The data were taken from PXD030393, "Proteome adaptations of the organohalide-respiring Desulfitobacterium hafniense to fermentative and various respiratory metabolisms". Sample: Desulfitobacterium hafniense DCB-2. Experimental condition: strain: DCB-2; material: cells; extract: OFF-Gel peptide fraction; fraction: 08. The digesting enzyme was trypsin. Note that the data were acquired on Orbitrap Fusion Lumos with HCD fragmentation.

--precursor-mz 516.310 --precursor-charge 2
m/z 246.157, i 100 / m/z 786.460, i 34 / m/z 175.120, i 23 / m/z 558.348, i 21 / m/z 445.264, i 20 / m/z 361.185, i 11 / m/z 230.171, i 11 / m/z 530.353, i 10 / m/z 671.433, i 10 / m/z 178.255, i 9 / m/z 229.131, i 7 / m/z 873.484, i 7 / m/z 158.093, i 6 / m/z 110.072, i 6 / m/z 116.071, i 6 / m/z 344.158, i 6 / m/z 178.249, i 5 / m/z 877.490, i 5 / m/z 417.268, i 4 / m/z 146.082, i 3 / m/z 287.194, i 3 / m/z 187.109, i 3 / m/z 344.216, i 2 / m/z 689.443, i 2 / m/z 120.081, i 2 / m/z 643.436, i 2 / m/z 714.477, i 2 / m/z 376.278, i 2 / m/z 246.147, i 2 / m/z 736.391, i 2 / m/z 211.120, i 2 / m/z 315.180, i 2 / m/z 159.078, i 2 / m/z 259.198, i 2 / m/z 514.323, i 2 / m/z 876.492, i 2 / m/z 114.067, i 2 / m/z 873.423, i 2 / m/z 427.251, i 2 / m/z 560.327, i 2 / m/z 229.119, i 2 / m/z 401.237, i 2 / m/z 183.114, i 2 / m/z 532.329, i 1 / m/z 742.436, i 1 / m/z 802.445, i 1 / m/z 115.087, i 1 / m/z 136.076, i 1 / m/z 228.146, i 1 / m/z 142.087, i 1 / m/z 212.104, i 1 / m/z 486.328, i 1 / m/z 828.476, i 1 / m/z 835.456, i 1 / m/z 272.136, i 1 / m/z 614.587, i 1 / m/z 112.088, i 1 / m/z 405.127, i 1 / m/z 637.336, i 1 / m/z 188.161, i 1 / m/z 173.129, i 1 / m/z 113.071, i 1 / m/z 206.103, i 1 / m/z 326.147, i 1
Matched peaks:
mz,ion
175.120,y1 +R
246.157,y2 +A
361.185,y3 +N[+0.9840]
287.194,b1 +[+229.1629]-G
344.216,b2 +G
445.264,b3 +T
558.348,b4 +I
671.433,b5 +I
786.460,b6 +N[+0.9840]
158.093,y1-NH3
228.146,y2-H2O
229.131,y2-NH3
344.158,y3-NH3
427.251,b3-H2O
259.198,a1
417.268,a3
530.353,a4
643.436,a5
159.078,int. GT
229.119,int. IN[+0.9840]
112.088,imm(R-NH3)
230.171,tag ion
Ranked matches:
#1 [+229.1629]-GGTIIN[+0.9840]AR (almost certain)
Formula: C41[13C]4H79N12[15N]O14; Share of listed intensity explained: 74%; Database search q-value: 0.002; Protein: Nitrogen regulatory protein P-II (Dhaf_1144, B8G0Y8); Location: 149-156; Residues whose order the peaks leave open: none